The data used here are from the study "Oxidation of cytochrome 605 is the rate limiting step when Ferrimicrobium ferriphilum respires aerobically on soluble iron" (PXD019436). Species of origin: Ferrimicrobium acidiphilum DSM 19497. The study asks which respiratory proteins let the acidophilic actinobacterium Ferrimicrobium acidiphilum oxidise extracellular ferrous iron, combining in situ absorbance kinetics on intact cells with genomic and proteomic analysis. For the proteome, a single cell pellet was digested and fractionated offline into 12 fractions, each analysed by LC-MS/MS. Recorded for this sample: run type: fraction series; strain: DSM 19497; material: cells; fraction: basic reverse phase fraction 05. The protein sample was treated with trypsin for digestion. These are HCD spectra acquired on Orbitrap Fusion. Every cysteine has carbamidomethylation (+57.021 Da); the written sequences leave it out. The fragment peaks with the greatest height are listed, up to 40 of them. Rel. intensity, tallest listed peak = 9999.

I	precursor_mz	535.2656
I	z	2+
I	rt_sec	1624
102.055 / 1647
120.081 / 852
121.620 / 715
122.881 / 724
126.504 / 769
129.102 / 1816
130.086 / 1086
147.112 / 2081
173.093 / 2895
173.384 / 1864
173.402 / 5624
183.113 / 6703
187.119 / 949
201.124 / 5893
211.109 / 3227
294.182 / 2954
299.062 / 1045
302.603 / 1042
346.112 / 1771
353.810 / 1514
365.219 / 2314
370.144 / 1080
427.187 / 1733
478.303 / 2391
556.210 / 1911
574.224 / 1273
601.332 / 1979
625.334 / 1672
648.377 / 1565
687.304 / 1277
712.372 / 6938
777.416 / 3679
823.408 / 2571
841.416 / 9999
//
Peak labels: {"102.055": "a1", "120.081": "imm. F", "129.102": "y1-H2O", "130.086": "y1-NH3", "147.112": "y1", "201.124": "a2", "211.109": "b2-H2O", "294.182": "y2", "365.219": "y3", "427.187": "b4-H2O", "478.303": "y4", "574.224": "b5-H2O", "625.334": "y5", "648.377": "y6-CH4SO", "687.304": "b6-H2O", "712.372": "y6", "777.416": "y7-CH4SO", "823.408": "y7-H2O", "841.416": "y7"}
Peptide matches: {"EVESM(+15.99)LAFK": "secure"}
Modified residues: oxidation on M5 | Molecular formula: C47H76N10O16S | Calculated mass: 1068.5161 Da | Matched intensity: 64% | Protein match: Transcription termination/antitermination protein NusG (nusG, A0A0D8FWQ0) | Precursor neutral mass: 1068.517 Da | Order not fixed by the main ion series: E1-V2